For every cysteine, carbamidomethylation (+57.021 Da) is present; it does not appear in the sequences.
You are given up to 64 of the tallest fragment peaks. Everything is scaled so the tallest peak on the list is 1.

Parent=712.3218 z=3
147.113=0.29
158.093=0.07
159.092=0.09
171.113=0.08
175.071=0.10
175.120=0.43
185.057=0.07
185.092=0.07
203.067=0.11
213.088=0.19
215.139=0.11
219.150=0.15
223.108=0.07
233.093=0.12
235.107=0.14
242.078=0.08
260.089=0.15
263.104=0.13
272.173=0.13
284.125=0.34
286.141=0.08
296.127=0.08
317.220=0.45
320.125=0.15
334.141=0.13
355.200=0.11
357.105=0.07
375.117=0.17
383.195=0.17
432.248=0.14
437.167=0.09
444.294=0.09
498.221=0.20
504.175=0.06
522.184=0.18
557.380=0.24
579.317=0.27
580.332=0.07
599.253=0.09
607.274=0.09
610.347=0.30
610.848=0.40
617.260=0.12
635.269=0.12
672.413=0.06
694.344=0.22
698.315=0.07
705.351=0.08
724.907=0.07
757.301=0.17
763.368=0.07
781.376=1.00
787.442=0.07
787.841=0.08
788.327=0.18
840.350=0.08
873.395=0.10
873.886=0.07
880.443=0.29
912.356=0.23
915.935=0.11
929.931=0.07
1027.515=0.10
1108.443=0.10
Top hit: YSTPDAVDSGDFVSDFDGIK, 0.90
Mods: none; Elemental formula: C94H135N21O36; Precursor error: +2.7 ppm; Explained intensity: 49%; From protein: Hemerythrin-like domain-containing protein (KsCSTR_33310, Q1Q4G9); Order not shown by the fragments: Y1-A6, V7-D11, G18-I19
Peak identities:
147.113=0.29 y1
158.093=0.07 unknown
159.092=0.09 unknown
171.113=0.08 unknown
175.071=0.10 unknown
175.120=0.43 unknown
185.057=0.07 unknown
185.092=0.07 unknown
203.067=0.11 unknown
213.088=0.19 unknown
215.139=0.11 unknown
219.150=0.15 unknown
223.108=0.07 a2
233.093=0.12 b2-18
235.107=0.14 unknown
242.078=0.08 DSG-18 internal
260.089=0.15 DSG internal
263.104=0.13 unknown
272.173=0.13 unknown
284.125=0.34 PDA internal
286.141=0.08 STP internal
296.127=0.08 unknown
317.220=0.45 y3
320.125=0.15 GDF internal
334.141=0.13 b3-18
355.200=0.11 unknown
357.105=0.07 unknown
375.117=0.17 DSGD internal
383.195=0.17 PDAV internal
432.248=0.14 y4
437.167=0.09 unknown
444.294=0.09 unknown
498.221=0.20 PDAVD internal
504.175=0.06 unknown
522.184=0.18 unknown
557.380=0.24 unknown
579.317=0.27 y5
580.332=0.07 unknown
599.253=0.09 unknown
607.274=0.09 a6
610.347=0.30 unknown
610.848=0.40 unknown
617.260=0.12 b6-18
635.269=0.12 b6
672.413=0.06 unknown
694.344=0.22 y6
698.315=0.07 unknown
705.351=0.08 unknown
724.907=0.07 unknown
757.301=0.17 unknown
763.368=0.07 y7-18
781.376=1.00 y7
787.442=0.07 unknown
787.841=0.08 unknown
788.327=0.18 unknown
840.350=0.08 unknown
873.395=0.10 unknown
873.886=0.07 unknown
880.443=0.29 y8
912.356=0.23 unknown
915.935=0.11 unknown
929.931=0.07 unknown
1027.515=0.10 y9
1108.443=0.10 b11

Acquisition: Organisms in this study: Candidatus Kuenenia stuttgartensis and Candidatus Brocadia sapporoensis. Experimental condition: material: enrichment culture biomass. Digest: trypsin. The spectra come from Q Exactive, and fragmentation was by HCD.